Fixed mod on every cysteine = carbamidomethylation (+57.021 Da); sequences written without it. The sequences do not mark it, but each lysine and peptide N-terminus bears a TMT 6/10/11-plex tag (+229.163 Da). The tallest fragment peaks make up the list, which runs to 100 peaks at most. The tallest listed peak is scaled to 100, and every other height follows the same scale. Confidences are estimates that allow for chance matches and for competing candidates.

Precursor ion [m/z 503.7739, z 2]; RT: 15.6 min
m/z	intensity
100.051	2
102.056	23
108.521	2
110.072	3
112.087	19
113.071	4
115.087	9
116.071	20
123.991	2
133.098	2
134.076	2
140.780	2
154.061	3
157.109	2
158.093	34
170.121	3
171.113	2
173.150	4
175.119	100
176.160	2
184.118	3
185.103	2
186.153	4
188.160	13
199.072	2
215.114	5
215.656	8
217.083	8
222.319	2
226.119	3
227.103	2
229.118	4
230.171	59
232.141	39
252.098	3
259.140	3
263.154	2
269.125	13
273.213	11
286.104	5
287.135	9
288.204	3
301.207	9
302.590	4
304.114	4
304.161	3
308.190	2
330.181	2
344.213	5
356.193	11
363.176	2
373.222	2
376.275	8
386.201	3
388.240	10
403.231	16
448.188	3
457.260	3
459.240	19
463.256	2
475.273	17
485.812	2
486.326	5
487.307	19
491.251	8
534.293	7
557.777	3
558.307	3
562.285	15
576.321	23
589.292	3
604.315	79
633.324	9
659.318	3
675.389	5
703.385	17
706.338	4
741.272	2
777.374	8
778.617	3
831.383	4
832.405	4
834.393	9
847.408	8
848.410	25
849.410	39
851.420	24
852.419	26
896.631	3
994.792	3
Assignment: ASSEVER [0.98]
Elemental formula: C38[13C]4H72N11[15N]O16; Monoisotopic mass: 1005.5294 Da; Matched intensity: 49%; Backbone bonds with an ion: 6 of 6; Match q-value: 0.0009; Neutral mass: 1005.533 Da
Annotated peaks: 175.119 (y1) | 604.315 (b4) | 230.171 (tag ion) | 158.093 (y1-NH3) | 102.056 (E immonium) | 576.321 (a4) | 112.087 (R-NH3 immonium) | 475.273 (b3) | 703.385 (b5) | 403.231 (y3) | 273.213 (a1) | 388.240 (b2) | 301.207 (b1) | 287.135 (y2-NH3) | 675.389 (a5) | 286.104 (int SSE-H2O) | 304.114 (int SSE) | 706.338 (y6) | 304.161 (y2) | 457.260 (b3-H2O) | 386.201 (y3-NH3) | 157.109 (y1-H2O)

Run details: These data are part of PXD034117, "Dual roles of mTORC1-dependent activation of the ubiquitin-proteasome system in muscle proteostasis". Taxon: Mus musculus. Sample conditions: material: skeletal muscle. Digestion enzyme: trypsin. Spectra were acquired on Q Exactive HF.